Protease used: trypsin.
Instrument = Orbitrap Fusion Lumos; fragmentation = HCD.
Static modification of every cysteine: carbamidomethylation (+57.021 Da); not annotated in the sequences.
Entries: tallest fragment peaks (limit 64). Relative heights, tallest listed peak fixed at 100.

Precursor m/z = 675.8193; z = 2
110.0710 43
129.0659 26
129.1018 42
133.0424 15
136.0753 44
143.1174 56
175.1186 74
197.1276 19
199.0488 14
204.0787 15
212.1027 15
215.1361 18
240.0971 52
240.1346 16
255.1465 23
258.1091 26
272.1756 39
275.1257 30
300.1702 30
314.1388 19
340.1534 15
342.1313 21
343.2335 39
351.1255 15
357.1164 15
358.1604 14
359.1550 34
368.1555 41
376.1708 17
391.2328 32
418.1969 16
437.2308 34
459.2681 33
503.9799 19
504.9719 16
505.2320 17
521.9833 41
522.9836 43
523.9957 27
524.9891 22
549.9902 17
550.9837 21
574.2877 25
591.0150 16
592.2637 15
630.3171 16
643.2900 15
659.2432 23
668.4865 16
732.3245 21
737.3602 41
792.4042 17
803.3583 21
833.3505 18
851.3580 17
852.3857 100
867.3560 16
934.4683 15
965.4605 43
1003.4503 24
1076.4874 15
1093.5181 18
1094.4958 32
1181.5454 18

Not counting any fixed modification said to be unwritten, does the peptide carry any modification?
No modifications to list.

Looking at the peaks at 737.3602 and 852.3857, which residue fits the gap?
Taking the difference yields 115.0255, in agreement with aspartate (D), residue mass 115.0269.

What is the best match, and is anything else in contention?
EQQIDYDNAVR
Confidence: 99%
Other contenders: -

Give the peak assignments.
[(136.0753, "imm. Y"), (175.1186, "y1+"), (240.0971, "b2-H2O+"), (258.1091, "b2+"), (368.1555, "b3-H2O+"), (459.2681, "y4+"), (574.2877, "y5+"), (737.3602, "y6+"), (852.3857, "y7+"), (965.4605, "y8+"), (1076.4874, "y9-NH3+"), (1093.5181, "y9+")]